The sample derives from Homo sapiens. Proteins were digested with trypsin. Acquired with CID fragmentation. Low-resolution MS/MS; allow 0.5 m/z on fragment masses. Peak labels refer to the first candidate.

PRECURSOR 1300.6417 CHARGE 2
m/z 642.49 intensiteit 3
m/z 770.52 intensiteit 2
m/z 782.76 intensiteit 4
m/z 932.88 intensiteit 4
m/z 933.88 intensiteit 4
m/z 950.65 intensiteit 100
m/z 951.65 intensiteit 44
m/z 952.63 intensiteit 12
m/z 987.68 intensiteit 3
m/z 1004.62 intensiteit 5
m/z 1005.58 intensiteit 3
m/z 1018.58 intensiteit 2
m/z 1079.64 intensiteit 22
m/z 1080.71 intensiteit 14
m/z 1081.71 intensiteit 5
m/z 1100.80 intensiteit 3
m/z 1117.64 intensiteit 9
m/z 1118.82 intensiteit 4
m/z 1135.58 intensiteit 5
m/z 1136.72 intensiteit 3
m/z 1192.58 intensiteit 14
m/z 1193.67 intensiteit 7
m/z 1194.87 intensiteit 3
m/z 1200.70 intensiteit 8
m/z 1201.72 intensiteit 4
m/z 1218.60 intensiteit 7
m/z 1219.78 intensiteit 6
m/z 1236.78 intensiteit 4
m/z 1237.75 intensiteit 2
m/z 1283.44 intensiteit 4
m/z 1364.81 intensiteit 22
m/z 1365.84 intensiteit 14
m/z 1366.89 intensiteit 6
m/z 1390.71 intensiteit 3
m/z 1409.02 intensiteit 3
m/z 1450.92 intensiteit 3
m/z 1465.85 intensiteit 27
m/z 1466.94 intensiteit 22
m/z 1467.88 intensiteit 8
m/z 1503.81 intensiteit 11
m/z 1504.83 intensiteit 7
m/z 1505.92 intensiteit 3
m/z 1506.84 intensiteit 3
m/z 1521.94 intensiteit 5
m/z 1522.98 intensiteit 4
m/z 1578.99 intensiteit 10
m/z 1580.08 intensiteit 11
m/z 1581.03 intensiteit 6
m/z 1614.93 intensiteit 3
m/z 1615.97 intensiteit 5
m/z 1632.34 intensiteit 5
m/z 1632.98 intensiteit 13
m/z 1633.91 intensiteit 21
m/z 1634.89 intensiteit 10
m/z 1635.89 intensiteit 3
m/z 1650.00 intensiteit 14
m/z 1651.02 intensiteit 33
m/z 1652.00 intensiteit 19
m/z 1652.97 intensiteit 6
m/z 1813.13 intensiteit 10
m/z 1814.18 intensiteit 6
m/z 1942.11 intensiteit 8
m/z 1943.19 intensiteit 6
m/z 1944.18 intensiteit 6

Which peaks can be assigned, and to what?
{"950.65": "y8", "1079.64": "y9", "1192.58": "y10", "1364.81": "y11", "1465.85": "y12", "1578.99": "y13", "1650.00": "y14", "1813.13": "y15", "1942.11": "y16", "1200.70": "y21++", "1135.58": "b11", "1236.78": "b12", "1521.94": "b14", "1651.02": "b15", "642.49": "b7-NH3", "770.52": "b8-H2O", "1004.62": "b10-H2O", "1117.64": "b11-H2O", "1390.71": "b13-H2O", "1503.81": "b14-H2O", "1633.91": "b15-NH3", "1632.98": "y14-NH3 or b15-H2O", "1080.71": "y9 isotope", "1136.72": "b11 isotope", "1193.67": "y10 isotope", "1237.75": "b12 isotope", "1365.84": "y11 isotope", "1466.94": "y12 isotope", "1522.98": "b14 isotope", "1580.08": "y13 isotope", "1634.89": "b15-NH3 isotope", "1652.00": "b15 isotope", "1814.18": "y15 isotope", "1943.19": "y16 isotope"}

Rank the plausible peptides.
TVSGNTVEYALTD(cam)LEPATEYTLR
P(correct): 90%